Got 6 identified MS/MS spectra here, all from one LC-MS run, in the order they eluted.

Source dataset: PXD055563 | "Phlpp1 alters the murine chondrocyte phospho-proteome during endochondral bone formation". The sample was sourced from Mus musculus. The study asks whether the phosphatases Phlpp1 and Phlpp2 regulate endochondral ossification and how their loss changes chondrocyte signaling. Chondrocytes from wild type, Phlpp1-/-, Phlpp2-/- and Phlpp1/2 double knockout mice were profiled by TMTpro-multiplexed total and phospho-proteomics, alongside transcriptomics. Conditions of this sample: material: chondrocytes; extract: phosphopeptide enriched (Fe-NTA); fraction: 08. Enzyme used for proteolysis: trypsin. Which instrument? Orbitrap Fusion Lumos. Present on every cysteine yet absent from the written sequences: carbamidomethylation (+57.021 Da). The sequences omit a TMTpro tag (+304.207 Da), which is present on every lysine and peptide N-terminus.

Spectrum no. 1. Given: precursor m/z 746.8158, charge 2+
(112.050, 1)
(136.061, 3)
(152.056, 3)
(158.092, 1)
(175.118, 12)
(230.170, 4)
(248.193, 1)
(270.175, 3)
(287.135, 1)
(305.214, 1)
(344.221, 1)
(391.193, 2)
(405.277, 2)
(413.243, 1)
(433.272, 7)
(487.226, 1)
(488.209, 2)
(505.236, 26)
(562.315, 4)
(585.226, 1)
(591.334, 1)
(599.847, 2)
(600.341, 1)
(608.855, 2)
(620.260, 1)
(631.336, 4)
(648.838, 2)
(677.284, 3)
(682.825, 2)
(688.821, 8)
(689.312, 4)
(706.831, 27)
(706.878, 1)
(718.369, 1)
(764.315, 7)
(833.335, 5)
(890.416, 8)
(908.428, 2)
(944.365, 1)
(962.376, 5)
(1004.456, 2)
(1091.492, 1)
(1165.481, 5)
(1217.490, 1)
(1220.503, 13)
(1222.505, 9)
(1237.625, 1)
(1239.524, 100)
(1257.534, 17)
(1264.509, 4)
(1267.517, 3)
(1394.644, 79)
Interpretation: QES(+79.97)SGDNSER
Assignment confidence: 0.98
Modifications: phosphorylation on S3 | Molecular formula: C48[13C]7H91N16[15N]2O28P | Explained intensity: 24% | Measured neutral mass: 1491.617 Da
What each peak is:
(112.050, 1) [?]
(136.061, 3) [?]
(152.056, 3) [?]
(158.092, 1) [y1-NH3]
(175.118, 12) [y1]
(230.170, 4) [?]
(248.193, 1) [?]
(270.175, 3) [?]
(287.135, 1) [y2-NH3]
(305.214, 1) [intact tag]
(344.221, 1) [?]
(391.193, 2) [y3]
(405.277, 2) [a1]
(413.243, 1) [?]
(433.272, 7) [b1]
(487.226, 1) [y4-H2O]
(488.209, 2) [y4-NH3]
(505.236, 26) [y4]
(562.315, 4) [b2]
(585.226, 1) [?]
(591.334, 1) [?]
(599.847, 2) [?]
(600.341, 1) [?]
(608.855, 2) [?]
(620.260, 1) [y5]
(631.336, 4) [b3-H3PO4]
(648.838, 2) [?]
(677.284, 3) [y6]
(682.825, 2) [?]
(688.821, 8) [?]
(689.312, 4) [?]
(706.831, 27) [?]
(706.878, 1) [?]
(718.369, 1) [b4-H3PO4]
(764.315, 7) [y7]
(833.335, 5) [y8-H3PO4]
(890.416, 8) [b6-H3PO4]
(908.428, 2) [?]
(944.365, 1) [?]
(962.376, 5) [y9-H3PO4]
(1004.456, 2) [b7-H3PO4]
(1091.492, 1) [b8-H3PO4]
(1165.481, 5) [?]
(1217.490, 1) [?]
(1220.503, 13) [?]
(1222.505, 9) [?]
(1237.625, 1) [?]
(1239.524, 100) [?]
(1257.534, 17) [?]
(1264.509, 4) [?]
(1267.517, 3) [?]
(1394.644, 79) [?]

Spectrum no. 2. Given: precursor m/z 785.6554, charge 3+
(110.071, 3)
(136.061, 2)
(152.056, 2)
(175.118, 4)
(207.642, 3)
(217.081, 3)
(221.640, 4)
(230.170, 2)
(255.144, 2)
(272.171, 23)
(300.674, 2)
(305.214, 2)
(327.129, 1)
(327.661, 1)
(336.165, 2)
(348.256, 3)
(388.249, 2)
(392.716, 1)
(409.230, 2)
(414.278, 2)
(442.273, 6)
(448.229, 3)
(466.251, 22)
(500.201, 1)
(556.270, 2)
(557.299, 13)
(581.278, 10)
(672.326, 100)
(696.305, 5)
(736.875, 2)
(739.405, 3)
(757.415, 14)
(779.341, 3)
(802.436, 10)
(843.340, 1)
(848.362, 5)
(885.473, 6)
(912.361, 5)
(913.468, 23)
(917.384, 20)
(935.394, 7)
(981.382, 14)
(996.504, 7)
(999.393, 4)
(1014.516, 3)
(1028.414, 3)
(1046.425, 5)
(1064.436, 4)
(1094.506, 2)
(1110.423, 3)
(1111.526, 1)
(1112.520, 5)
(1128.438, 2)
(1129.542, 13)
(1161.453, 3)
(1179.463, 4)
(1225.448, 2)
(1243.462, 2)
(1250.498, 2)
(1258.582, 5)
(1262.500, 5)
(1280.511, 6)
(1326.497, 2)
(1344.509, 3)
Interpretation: HDDLQTDESS(+79.97)M(+15.99)DDGHPR
Assignment confidence: 0.85
Alternative assignments: HDDLQTDES(+79.97)SM(+15.99)DDGHPR - 0.10
Modifications: phosphorylation on S10 and oxidation on M11 | Molecular formula: C84[13C]7H141N26[15N]2O41PS | Explained intensity: 68% | Measured neutral mass: 2353.944 Da
What each peak is for the first candidate:
(110.071, 3) [immonium H]
(136.061, 2) [?]
(152.056, 2) [?]
(175.118, 4) [y1]
(207.642, 3) [?]
(217.081, 3) [internal TD]
(221.640, 4) [b1 2+]
(230.170, 2) [?]
(255.144, 2) [y2-NH3]
(272.171, 23) [y2]
(300.674, 2) [?]
(305.214, 2) [intact tag]
(327.129, 1) [?]
(327.661, 1) [b3-H2O 2+]
(336.165, 2) [?]
(348.256, 3) [?]
(388.249, 2) [?]
(392.716, 1) [?]
(409.230, 2) [y3]
(414.278, 2) [a1]
(442.273, 6) [b1]
(448.229, 3) [b5-H2O 2+]
(466.251, 22) [y4]
(500.201, 1) [y9-H3PO4 2+]
(556.270, 2) [b7-H2O 2+]
(557.299, 13) [b2]
(581.278, 10) [y5]
(672.326, 100) [b3]
(696.305, 5) [y6]
(736.875, 2) [?]
(739.405, 3) [?]
(757.415, 14) [?]
(779.341, 3) [y7-CH4SO]
(802.436, 10) [?]
(843.340, 1) [y7]
(848.362, 5) [?]
(885.473, 6) [a5]
(912.361, 5) [y8-H3PO4]
(913.468, 23) [b5]
(917.384, 20) [?]
(935.394, 7) [?]
(981.382, 14) [?]
(996.504, 7) [b6-H2O]
(999.393, 4) [y9-H3PO4]
(1014.516, 3) [b6]
(1028.414, 3) [?]
(1046.425, 5) [?]
(1064.436, 4) [?]
(1094.506, 2) [?]
(1110.423, 3) [?]
(1111.526, 1) [b7-H2O]
(1112.520, 5) [b7-NH3]
(1128.438, 2) [y10-H3PO4]
(1129.542, 13) [b7]
(1161.453, 3) [?]
(1179.463, 4) [?]
(1225.448, 2) [?]
(1243.462, 2) [y11-H3PO4]
(1250.498, 2) [?]
(1258.582, 5) [b8]
(1262.500, 5) [?]
(1280.511, 6) [?]
(1326.497, 2) [?]
(1344.509, 3) [y12-H3PO4]

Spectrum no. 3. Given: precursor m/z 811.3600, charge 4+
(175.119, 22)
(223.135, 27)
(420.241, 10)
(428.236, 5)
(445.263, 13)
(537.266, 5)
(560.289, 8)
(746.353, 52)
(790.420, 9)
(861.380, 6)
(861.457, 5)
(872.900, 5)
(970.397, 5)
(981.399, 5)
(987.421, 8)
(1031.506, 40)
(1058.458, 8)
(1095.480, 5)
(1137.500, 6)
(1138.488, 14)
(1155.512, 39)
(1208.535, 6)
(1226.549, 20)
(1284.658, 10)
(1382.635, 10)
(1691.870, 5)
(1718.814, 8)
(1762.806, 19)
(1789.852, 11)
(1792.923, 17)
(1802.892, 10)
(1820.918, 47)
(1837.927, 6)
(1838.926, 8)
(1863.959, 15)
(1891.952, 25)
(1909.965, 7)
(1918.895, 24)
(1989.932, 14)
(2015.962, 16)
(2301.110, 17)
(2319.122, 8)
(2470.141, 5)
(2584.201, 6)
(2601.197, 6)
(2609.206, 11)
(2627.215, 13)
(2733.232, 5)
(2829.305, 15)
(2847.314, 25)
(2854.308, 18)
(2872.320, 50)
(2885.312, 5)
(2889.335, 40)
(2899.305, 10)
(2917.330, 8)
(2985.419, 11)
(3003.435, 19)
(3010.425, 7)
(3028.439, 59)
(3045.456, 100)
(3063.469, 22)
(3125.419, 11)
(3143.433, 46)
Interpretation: DGAERES(+79.97)PRPPAAAEAPAGS(+79.97)DGEDGGRR
Assignment confidence: 0.99
Modifications: phosphorylation on S7 and phosphorylation on S20 | Molecular formula: C118[13C]7H203N41[15N]2O54P2 | Explained intensity: 40% | Measured neutral mass: 3241.411 Da
What each peak is:
(175.119, 22) [y1]
(223.135, 27) [y4 2+]
(420.241, 10) [b1]
(428.236, 5) [y4-NH3]
(445.263, 13) [y4]
(537.266, 5) [internal PPAAAE]
(560.289, 8) [y5]
(746.353, 52) [y7]
(790.420, 9) [?]
(861.380, 6) [y8]
(861.457, 5) [?]
(872.900, 5) [?]
(970.397, 5) [?]
(981.399, 5) [?]
(987.421, 8) [y10-H3PO4]
(1031.506, 40) [b7-H3PO4]
(1058.458, 8) [y11-H3PO4]
(1095.480, 5) [?]
(1137.500, 6) [?]
(1138.488, 14) [?]
(1155.512, 39) [y12-H3PO4]
(1208.535, 6) [b8-H2O]
(1226.549, 20) [?]
(1284.658, 10) [b9-H3PO4]
(1382.635, 10) [b9]
(1691.870, 5) [b14-H3PO4]
(1718.814, 8) [b13]
(1762.806, 19) [y19-H3PO4]
(1789.852, 11) [b14]
(1792.923, 17) [?]
(1802.892, 10) [?]
(1820.918, 47) [b15-H3PO4]
(1837.927, 6) [?]
(1838.926, 8) [?]
(1863.959, 15) [?]
(1891.952, 25) [b16-H3PO4]
(1909.965, 7) [?]
(1918.895, 24) [b15]
(1989.932, 14) [b16]
(2015.962, 16) [y21-H3PO4]
(2301.110, 17) [?]
(2319.122, 8) [?]
(2470.141, 5) [?]
(2584.201, 6) [?]
(2601.197, 6) [?]
(2609.206, 11) [?]
(2627.215, 13) [?]
(2733.232, 5) [?]
(2829.305, 15) [?]
(2847.314, 25) [?]
(2854.308, 18) [?]
(2872.320, 50) [?]
(2885.312, 5) [?]
(2889.335, 40) [?]
(2899.305, 10) [?]
(2917.330, 8) [?]
(2985.419, 11) [?]
(3003.435, 19) [?]
(3010.425, 7) [?]
(3028.439, 59) [?]
(3045.456, 100) [?]
(3063.469, 22) [?]
(3125.419, 11) [?]
(3143.433, 46) [?]

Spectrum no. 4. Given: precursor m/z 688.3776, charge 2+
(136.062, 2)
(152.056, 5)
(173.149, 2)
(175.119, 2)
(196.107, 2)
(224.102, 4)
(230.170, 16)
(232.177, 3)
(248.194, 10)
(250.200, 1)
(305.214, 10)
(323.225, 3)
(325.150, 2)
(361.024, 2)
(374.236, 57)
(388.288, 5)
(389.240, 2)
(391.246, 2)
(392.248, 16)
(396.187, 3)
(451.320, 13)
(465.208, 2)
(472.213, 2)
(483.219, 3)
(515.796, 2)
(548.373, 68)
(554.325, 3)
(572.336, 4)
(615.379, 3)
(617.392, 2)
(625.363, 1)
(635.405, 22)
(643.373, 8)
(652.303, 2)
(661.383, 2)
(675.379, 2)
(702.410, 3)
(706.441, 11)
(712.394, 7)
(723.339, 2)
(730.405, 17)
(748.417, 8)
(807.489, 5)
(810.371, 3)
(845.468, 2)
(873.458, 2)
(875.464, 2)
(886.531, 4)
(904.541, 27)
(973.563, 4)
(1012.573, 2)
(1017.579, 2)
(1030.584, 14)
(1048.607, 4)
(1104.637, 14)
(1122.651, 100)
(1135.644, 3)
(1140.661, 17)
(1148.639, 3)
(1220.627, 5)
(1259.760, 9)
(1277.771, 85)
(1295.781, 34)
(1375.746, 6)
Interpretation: S(+79.97)PTASPK
Assignment confidence: 0.99
Modifications: phosphorylation on S1 | Molecular formula: C45[13C]14H101N10[15N]4O20P | Explained intensity: 30% | Measured neutral mass: 1374.741 Da
What each peak is:
(136.062, 2) [?]
(152.056, 5) [?]
(173.149, 2) [?]
(175.119, 2) [?]
(196.107, 2) [?]
(224.102, 4) [?]
(230.170, 16) [?]
(232.177, 3) [?]
(248.194, 10) [?]
(250.200, 1) [?]
(305.214, 10) [intact tag]
(323.225, 3) [?]
(325.150, 2) [?]
(361.024, 2) [?]
(374.236, 57) [?]
(388.288, 5) [?]
(389.240, 2) [?]
(391.246, 2) [?]
(392.248, 16) [?]
(396.187, 3) [?]
(451.320, 13) [y1]
(465.208, 2) [?]
(472.213, 2) [b1]
(483.219, 3) [?]
(515.796, 2) [?]
(548.373, 68) [y2]
(554.325, 3) [?]
(572.336, 4) [b3-H3PO4]
(615.379, 3) [?]
(617.392, 2) [y3-H2O]
(625.363, 1) [?]
(635.405, 22) [y3]
(643.373, 8) [b4-H3PO4]
(652.303, 2) [b3-H2O]
(661.383, 2) [?]
(675.379, 2) [?]
(702.410, 3) [?]
(706.441, 11) [y4]
(712.394, 7) [?]
(723.339, 2) [b4-H2O]
(730.405, 17) [b5-H3PO4]
(748.417, 8) [?]
(807.489, 5) [y5]
(810.371, 3) [b5-H2O]
(845.468, 2) [?]
(873.458, 2) [?]
(875.464, 2) [?]
(886.531, 4) [y6-H2O]
(904.541, 27) [y6]
(973.563, 4) [?]
(1012.573, 2) [?]
(1017.579, 2) [?]
(1030.584, 14) [?]
(1048.607, 4) [?]
(1104.637, 14) [?]
(1122.651, 100) [?]
(1135.644, 3) [?]
(1140.661, 17) [?]
(1148.639, 3) [?]
(1220.627, 5) [?]
(1259.760, 9) [?]
(1277.771, 85) [?]
(1295.781, 34) [?]
(1375.746, 6) [parent]

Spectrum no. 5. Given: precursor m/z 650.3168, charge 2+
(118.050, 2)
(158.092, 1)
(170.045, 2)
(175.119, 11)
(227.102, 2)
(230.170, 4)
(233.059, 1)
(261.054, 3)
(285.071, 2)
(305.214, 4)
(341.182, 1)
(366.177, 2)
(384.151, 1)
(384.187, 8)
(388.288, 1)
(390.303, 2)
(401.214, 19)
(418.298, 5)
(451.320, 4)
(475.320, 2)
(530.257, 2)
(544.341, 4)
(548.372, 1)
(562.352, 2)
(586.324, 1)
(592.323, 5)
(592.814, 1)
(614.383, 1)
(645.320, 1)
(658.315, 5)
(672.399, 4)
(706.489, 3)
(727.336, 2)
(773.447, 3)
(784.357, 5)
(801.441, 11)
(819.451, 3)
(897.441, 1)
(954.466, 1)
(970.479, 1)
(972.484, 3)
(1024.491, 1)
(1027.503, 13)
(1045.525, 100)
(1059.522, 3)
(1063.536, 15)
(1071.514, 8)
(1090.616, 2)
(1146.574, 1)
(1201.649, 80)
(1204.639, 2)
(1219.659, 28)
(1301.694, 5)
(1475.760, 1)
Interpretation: LGS(+79.97)QEPER
Assignment confidence: 0.99
Modifications: phosphorylation on S3 | Molecular formula: C45[13C]7H88N13[15N]2O21P | Explained intensity: 21% | Measured neutral mass: 1298.619 Da
What each peak is:
(118.050, 2) [?]
(158.092, 1) [y1-NH3]
(170.045, 2) [?]
(175.119, 11) [y1]
(227.102, 2) [?]
(230.170, 4) [?]
(233.059, 1) [?]
(261.054, 3) [?]
(285.071, 2) [?]
(305.214, 4) [intact tag]
(341.182, 1) [?]
(366.177, 2) [?]
(384.151, 1) [?]
(384.187, 8) [y3-NH3]
(388.288, 1) [?]
(390.303, 2) [a1]
(401.214, 19) [y3]
(418.298, 5) [b1]
(451.320, 4) [?]
(475.320, 2) [b2]
(530.257, 2) [y4]
(544.341, 4) [b3-H3PO4]
(548.372, 1) [?]
(562.352, 2) [?]
(586.324, 1) [?]
(592.323, 5) [?]
(592.814, 1) [?]
(614.383, 1) [?]
(645.320, 1) [?]
(658.315, 5) [y5]
(672.399, 4) [b4-H3PO4]
(706.489, 3) [?]
(727.336, 2) [y6-H3PO4]
(773.447, 3) [?]
(784.357, 5) [y7-H3PO4]
(801.441, 11) [b5-H3PO4]
(819.451, 3) [?]
(897.441, 1) [?]
(954.466, 1) [?]
(970.479, 1) [?]
(972.484, 3) [?]
(1024.491, 1) [?]
(1027.503, 13) [?]
(1045.525, 100) [?]
(1059.522, 3) [?]
(1063.536, 15) [?]
(1071.514, 8) [?]
(1090.616, 2) [?]
(1146.574, 1) [?]
(1201.649, 80) [?]
(1204.639, 2) [?]
(1219.659, 28) [?]
(1301.694, 5) [?]
(1475.760, 1) [?]

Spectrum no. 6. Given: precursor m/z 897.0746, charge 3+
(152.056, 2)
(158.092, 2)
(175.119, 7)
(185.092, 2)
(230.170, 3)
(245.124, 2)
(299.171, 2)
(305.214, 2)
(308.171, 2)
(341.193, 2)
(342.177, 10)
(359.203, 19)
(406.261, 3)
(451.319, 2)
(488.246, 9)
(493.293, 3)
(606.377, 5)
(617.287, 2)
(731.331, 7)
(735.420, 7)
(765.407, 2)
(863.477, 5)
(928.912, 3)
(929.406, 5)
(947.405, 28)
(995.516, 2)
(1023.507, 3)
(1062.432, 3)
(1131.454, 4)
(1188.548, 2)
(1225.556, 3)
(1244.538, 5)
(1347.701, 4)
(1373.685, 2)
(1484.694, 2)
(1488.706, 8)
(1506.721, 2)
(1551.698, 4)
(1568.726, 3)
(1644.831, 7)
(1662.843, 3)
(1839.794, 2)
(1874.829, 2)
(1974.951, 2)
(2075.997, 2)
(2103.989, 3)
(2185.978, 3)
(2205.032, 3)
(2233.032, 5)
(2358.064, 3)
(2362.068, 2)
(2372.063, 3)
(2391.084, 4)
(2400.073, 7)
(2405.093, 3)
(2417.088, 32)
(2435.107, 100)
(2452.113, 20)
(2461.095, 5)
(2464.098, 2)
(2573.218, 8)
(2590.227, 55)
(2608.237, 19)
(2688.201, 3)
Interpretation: TSLEQCPARLS(+79.97)DSENEEPSR
Assignment confidence: 0.99
Modifications: phosphorylation on S11 | Molecular formula: C99[13C]7H175N30[15N]2O45PS | Explained intensity: 35% | Measured neutral mass: 2688.202 Da
What each peak is:
(152.056, 2) [?]
(158.092, 2) [y1-NH3]
(175.119, 7) [y1]
(185.092, 2) [internal PS]
(230.170, 3) [?]
(245.124, 2) [y2-NH3]
(299.171, 2) [?]
(305.214, 2) [intact tag]
(308.171, 2) [?]
(341.193, 2) [y3-H2O]
(342.177, 10) [y3-NH3]
(359.203, 19) [y3]
(406.261, 3) [b1]
(451.319, 2) [?]
(488.246, 9) [y4]
(493.293, 3) [b2]
(606.377, 5) [b3]
(617.287, 2) [y5]
(731.331, 7) [y6]
(735.420, 7) [b4]
(765.407, 2) [b11-H3PO4 2+]
(863.477, 5) [b5]
(928.912, 3) [y16-H3PO4 2+]
(929.406, 5) [y16-H3PO4 2+ isotope]
(947.405, 28) [y8]
(995.516, 2) [a6]
(1023.507, 3) [b6]
(1062.432, 3) [y9]
(1131.454, 4) [y10-H3PO4]
(1188.548, 2) [?]
(1225.556, 3) [?]
(1244.538, 5) [y11-H3PO4]
(1347.701, 4) [b9]
(1373.685, 2) [?]
(1484.694, 2) [?]
(1488.706, 8) [?]
(1506.721, 2) [?]
(1551.698, 4) [?]
(1568.726, 3) [y14-H3PO4]
(1644.831, 7) [b12-H3PO4]
(1662.843, 3) [?]
(1839.794, 2) [?]
(1874.829, 2) [?]
(1974.951, 2) [b15-H3PO4]
(2075.997, 2) [?]
(2103.989, 3) [b16-H3PO4]
(2185.978, 3) [y19-H3PO4]
(2205.032, 3) [?]
(2233.032, 5) [b17-H3PO4]
(2358.064, 3) [?]
(2362.068, 2) [?]
(2372.063, 3) [?]
(2391.084, 4) [?]
(2400.073, 7) [?]
(2405.093, 3) [?]
(2417.088, 32) [?]
(2435.107, 100) [?]
(2452.113, 20) [?]
(2461.095, 5) [?]
(2464.098, 2) [?]
(2573.218, 8) [?]
(2590.227, 55) [?]
(2608.237, 19) [?]
(2688.201, 3) [?]